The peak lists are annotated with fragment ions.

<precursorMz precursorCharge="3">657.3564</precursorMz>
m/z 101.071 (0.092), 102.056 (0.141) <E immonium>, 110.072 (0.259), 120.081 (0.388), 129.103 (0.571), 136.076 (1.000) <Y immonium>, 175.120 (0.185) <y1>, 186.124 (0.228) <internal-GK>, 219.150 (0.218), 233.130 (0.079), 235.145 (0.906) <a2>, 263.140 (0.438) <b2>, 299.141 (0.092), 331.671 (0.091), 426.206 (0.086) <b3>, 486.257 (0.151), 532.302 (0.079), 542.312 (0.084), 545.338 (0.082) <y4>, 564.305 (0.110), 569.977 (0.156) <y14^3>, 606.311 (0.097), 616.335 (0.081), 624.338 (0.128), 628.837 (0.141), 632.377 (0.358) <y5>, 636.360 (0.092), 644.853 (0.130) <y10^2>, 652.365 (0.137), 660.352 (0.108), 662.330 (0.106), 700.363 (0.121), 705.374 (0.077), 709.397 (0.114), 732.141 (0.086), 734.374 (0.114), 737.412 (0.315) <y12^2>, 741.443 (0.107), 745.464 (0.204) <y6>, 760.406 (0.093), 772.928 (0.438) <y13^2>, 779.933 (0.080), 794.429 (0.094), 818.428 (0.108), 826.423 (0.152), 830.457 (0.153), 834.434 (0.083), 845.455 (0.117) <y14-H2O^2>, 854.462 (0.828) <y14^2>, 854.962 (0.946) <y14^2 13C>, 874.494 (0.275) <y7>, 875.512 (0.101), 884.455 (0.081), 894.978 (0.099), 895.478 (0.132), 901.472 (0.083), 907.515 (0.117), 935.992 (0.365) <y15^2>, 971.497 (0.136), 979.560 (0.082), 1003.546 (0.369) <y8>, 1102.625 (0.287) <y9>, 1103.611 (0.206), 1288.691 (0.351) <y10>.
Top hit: VYYAGKWVEELSEKIR, probability 0.99
Elemental formula: C92H140N22O26; Theoretical neutral mass: 1969.0309 Da; Matched intensity: 60%; Bonds covered: 12 of 15; From protein: CRISPR-associated protein Cas5h (SAMN02745219_03417, A0A1M6MEW8); Position in protein: 112-127

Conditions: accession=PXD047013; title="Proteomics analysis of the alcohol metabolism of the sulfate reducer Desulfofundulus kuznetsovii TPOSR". The sample was obtained from Desulfofundulus sp. TPOSR. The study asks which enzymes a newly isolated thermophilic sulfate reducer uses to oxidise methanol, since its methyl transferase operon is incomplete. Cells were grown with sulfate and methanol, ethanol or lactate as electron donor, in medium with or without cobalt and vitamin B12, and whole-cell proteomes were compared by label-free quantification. For digestion, trypsin was used. The instrument was Orbitrap Exploris 480, and the fragmentation method was HCD.